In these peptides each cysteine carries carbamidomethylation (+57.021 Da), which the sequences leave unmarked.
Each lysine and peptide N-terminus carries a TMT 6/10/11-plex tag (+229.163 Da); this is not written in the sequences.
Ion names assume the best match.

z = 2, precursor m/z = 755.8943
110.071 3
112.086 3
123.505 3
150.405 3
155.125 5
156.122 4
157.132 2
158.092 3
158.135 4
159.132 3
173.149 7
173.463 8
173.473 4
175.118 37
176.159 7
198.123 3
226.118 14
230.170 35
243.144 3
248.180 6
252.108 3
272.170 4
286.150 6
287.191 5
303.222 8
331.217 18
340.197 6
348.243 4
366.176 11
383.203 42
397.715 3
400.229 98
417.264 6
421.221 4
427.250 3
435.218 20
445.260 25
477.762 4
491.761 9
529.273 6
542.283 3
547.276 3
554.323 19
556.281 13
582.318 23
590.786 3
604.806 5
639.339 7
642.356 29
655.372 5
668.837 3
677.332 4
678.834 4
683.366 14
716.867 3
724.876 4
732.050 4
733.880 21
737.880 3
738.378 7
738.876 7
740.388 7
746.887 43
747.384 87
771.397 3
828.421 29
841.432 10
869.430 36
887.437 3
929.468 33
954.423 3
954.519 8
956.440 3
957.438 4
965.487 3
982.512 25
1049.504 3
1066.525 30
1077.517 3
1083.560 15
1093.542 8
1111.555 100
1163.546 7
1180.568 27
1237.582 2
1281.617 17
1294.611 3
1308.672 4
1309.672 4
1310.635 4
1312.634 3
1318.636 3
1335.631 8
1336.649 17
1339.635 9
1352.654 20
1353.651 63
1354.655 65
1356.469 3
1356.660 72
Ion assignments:
ion	m/z
y(1) +R	175.118
y(3) +PQ	400.229
y(4) +E	529.273
y(5) +L	642.356
y(6) +E	771.397
y(7) +G	828.421
y(8) +T	929.468
y(9) +H	1066.525
y(10) +N	1180.568
y(10)++	590.786
b(1) +T	331.217
b(2) +N	445.260
b(3) +H	582.318
b(4) +T	683.366
b(5) +G	740.388
b(6) +E	869.430
b(6)++	435.218
b(7) +L	982.512
b(7)++	491.761
b(8) +E	1111.555
b(8)++	556.281
b(9)++ +P	604.806
b(10)++ +Q	668.837
y(1)-NH3	158.092
y(2)-NH3	286.150
y(3)-NH3	383.203
y(9)-NH3	1049.504
y(10)-NH3	1163.546
b(2)-H2O	427.250
b(7)-NH3	965.487
b(8)-H2O	1093.542
b(8)-H2O++	547.276
a(1)	303.222
a(2)	417.264
a(3)	554.323
a(4)	655.372
a(6)	841.432
a(7)	954.519
a(8)	1083.560
prec-H2O++	746.887
prec-NH3++	747.384
int(PQ-CO)	198.123
int(PQ)	226.118
int(NH)	252.108
Imm-H	110.071
Imm-R-NH3	112.086
cleaved tag	230.170
Assignment: TNHTGELEPQR [near certain]
Modifications: only the fixed ones
Molecular formula: C60[13C]4H104N19[15N]O22
Calculated monoisotopic mass: 1509.7739 Da
Precursor error: +0.1 ppm
Explained intensity: 66%
Cleavages seen: 10 of 10
Precursor neutral mass: 1509.774 Da

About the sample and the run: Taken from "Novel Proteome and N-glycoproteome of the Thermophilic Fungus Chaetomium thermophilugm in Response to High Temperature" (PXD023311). The sample material stems from Thermochaetoides thermophila. Recorded for this sample: strain: CGMCC 3.17990; material: mycelium; medium: CCM medium; time: 3 days growth; temperature: 30, 50 and 55 °C mixed in one TMT set; fraction: 3. Proteins were subjected to digestion with trypsin. Acquired on Q Exactive Plus with HCD.